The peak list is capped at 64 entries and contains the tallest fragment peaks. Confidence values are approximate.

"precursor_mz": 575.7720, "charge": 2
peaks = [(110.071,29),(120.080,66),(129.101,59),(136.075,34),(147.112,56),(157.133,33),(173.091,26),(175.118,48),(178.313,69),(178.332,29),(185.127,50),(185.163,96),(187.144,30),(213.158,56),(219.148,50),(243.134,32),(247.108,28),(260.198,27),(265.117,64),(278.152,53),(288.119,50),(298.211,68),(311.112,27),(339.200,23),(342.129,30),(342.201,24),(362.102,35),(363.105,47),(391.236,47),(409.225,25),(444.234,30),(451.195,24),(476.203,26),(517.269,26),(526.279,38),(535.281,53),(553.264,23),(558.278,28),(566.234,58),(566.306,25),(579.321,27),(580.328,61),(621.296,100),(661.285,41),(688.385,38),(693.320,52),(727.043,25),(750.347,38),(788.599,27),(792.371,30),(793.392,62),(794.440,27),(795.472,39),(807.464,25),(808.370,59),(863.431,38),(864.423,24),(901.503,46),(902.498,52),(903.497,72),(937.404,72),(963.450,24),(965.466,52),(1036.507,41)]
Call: TGELEPDSFR
Estimated probability: 0.90
Modifications: none
Precursor mass error: -0.7 ppm
Neutral mass: 1149.529 Da
Order not shown by the fragments: T1-E3, P6-D7, S8-F9
Interpreted peaks: {"y5": 621.296, "immonium F": 120.080, "b3": 288.119, "y1": 175.118, "y6": 750.347, "y7": 863.431, "y3": 409.225}

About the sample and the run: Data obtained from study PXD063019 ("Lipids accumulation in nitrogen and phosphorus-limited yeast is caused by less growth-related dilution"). Species listed for the study: Yarrowia lipolytica and Rhodotorula toruloides. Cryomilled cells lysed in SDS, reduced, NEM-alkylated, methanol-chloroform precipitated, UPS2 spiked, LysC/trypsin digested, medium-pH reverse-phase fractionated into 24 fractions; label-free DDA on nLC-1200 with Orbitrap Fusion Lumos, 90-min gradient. Sample details: strain: IFO0880; material: cells; method: label-free data-dependent acquisition, Orbitrap Fusion Lumos. Protein digestion was performed with trypsin. How were the ions fragmented? By HCD.